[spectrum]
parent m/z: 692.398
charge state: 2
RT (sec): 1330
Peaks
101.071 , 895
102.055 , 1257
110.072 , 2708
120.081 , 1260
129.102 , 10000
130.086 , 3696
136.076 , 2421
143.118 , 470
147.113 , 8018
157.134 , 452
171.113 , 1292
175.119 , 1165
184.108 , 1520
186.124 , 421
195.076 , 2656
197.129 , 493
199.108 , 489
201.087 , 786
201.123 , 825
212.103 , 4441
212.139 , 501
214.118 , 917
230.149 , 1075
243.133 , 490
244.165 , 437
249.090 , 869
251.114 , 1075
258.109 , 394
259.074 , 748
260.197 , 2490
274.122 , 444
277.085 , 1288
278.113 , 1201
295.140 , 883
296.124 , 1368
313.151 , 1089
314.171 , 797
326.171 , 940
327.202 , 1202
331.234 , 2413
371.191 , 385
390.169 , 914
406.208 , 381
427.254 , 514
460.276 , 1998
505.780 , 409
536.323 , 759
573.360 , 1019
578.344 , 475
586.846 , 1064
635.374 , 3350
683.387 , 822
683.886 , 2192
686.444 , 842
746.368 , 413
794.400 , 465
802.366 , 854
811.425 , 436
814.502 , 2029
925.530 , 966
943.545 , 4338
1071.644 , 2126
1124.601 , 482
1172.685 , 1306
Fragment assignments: 101.07 imm Q, 102.06 imm E, 129.10 y1-H2O, 130.09 y1-NH3, 147.11 y1, 171.11 internal PT-CO, 184.11 a2, 195.08 b2-NH3, 199.11 internal PT, 201.09 internal EA, 212.10 b2, 212.14 internal TK-H2O, 230.15 internal TK, 243.13 internal IE, 258.11 internal EQ, 260.20 y2, 295.14 b3-H2O, 296.12 b3-NH3, 313.15 b3, 314.17 internal IEA, 327.20 internal PTK, 331.23 y3, 371.19 internal EQL, 427.25 internal LIEA, 460.28 y4, 536.32 y9^2, 573.36 y5, 586.85 y10^2, 635.37 y11^2, 683.39 precursor-H2O^2, 683.89 precursor-NH3^2, 686.44 y6, 794.40 b7-NH3, 811.43 b7, 814.50 y7, 925.53 y8-H2O, 943.55 y8, 1071.64 y9, 1124.60 b10, 1172.69 y10
Matches:
- NPTKEQLIEALK [firm]
PTMs: none
Theoretical neutral mass: 1382.7769 Da
Matched intensity: 77%
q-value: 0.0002
From protein: Aspartate-semialdehyde dehydrogenase (asd, C7GFF4)
Protein positions: 264-275
Observed mass: 1382.781 Da

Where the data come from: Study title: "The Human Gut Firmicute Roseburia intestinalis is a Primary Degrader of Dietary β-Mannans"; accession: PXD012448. Taxonomy: Roseburia intestinalis L1-82. The study asks how the gut Firmicute Roseburia intestinalis degrades dietary β-mannans. Cultures grown on YCFA with glucose or acetylated galactoglucomannan (AcGGM) as sole carbon source were compared by label-free proteomics of gel-fractionated proteins. Sample details: strain: L1-82; genome: PRJNA30005; medium: YCFA with 0.5% acetylated galactoglucomannan; time: mid-exponential phase. Protein cleavage by trypsin. The instrument in this experiment was Q Exactive; ions were fragmented by HCD.